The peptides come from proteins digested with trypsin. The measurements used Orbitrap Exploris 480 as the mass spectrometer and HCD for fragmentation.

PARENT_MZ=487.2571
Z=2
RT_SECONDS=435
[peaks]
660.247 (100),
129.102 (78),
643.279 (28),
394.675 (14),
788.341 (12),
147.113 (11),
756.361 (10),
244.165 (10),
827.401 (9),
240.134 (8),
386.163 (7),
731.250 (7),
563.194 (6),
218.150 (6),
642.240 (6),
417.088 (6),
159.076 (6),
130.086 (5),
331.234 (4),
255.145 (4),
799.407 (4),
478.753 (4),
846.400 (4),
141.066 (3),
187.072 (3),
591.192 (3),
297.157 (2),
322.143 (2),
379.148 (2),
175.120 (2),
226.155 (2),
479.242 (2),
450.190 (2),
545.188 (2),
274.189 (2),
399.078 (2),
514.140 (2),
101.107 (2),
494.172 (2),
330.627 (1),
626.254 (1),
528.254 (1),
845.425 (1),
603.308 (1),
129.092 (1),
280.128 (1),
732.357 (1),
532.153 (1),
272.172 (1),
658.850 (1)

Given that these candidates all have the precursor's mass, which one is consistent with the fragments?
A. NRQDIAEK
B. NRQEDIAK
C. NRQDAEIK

It's B: NRQEDIAK.

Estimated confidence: confident, 98%
Annotated peaks:
129.102	y1-18
643.279	b5
147.113	y1
756.361	b6
827.401	b7
218.150	y2
130.086	y1-17
331.234	y3
799.407	a7
322.143	b5^2
101.107	immonium K
626.254	b5-17
528.254	b4